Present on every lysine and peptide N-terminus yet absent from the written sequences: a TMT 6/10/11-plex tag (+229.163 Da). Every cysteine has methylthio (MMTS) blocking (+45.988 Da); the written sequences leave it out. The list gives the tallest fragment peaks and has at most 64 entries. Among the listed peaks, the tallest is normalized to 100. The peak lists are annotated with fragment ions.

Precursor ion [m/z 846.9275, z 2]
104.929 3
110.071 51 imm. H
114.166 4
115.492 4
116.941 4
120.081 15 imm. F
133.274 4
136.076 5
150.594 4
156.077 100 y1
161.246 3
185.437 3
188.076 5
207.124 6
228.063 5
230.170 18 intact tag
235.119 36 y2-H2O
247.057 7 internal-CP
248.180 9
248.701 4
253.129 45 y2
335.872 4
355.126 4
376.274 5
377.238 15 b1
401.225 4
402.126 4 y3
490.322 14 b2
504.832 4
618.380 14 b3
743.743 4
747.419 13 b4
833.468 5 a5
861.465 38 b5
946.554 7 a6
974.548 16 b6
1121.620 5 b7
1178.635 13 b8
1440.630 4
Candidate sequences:
#1 FIQENIFGICPH | 0.99
PTMs: only the fixed ones; Theoretical neutral mass: 1691.8367 Da; Error: +2.2 ppm; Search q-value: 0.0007; Taxon: Oryctolagus cuniculus; Termini: one end was not made by the enzyme; Stretches of unproven order: none

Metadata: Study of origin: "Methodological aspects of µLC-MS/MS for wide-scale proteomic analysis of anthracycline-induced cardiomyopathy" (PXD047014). The specimen is from Oryctolagus cuniculus. The study tests whether microflow LC-MS/MS can replace nanoflow LC-MS/MS for deep TMT-based proteomics, applied to rabbit left ventricular myocardium from severe daunorubicin-induced cardiomyopathy. Three daunorubicin-treated and three saline control rabbits were TMT-labelled, pooled, and analysed after 1D or 2D (high-pH fractionation) separation. Sample conditions: strain: New Zealand White; material: left ventricular myocardium; tmt channels: daunorubicin-treated and saline control, 3 animals each. Cleavage enzyme: trypsin. Setup: Q Exactive, HCD.